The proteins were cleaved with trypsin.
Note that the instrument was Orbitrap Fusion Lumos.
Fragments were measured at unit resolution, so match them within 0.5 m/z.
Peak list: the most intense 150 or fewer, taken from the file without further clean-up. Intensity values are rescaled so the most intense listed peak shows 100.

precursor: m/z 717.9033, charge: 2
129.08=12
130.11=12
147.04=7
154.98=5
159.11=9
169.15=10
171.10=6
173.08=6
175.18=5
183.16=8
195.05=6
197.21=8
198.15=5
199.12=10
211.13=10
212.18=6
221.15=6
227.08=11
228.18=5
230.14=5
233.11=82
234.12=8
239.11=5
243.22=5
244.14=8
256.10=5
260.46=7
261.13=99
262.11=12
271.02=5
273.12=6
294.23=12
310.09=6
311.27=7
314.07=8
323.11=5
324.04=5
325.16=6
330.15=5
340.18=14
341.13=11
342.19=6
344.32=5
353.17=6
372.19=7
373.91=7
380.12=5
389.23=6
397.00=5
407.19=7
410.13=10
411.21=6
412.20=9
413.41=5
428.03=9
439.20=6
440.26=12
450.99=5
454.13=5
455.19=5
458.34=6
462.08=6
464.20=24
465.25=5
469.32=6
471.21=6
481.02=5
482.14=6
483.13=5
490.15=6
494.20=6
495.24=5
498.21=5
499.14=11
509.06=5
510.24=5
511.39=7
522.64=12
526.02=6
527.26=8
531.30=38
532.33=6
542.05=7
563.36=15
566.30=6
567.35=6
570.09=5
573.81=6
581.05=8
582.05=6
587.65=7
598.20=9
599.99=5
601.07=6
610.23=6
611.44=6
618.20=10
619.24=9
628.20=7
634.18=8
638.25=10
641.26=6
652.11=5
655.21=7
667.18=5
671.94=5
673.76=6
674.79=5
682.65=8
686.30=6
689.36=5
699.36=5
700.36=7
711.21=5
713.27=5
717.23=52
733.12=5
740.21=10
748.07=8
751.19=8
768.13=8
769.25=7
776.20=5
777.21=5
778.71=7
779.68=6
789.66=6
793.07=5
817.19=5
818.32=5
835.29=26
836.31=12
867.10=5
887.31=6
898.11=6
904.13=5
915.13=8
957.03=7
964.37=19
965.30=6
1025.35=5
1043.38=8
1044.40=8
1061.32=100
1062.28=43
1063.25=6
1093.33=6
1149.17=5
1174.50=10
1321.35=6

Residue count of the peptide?
A total of 13 residues.

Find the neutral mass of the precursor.
Computed: 1433.792 Da. Method: (m/z − 1.00728) × 2.

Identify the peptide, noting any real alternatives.
- IFIPESNAVGLFK 99%

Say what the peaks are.
- 147.04: y1
- 294.23: y2
- 407.19: y3
- 464.20: y4
- 563.36: y5
- 835.29: y8
- 964.37: y9
- 1061.32: y10
- 531.30: y10++
- 1174.50: y11
- 261.13: b2
- 471.21: b4
- 129.08: y1-H2O
- 130.11: y1-NH3
- 233.11: a2
- 465.25: y4 isotope
- 836.31: y8 isotope
- 965.30: y9 isotope
- 1062.28: y10 isotope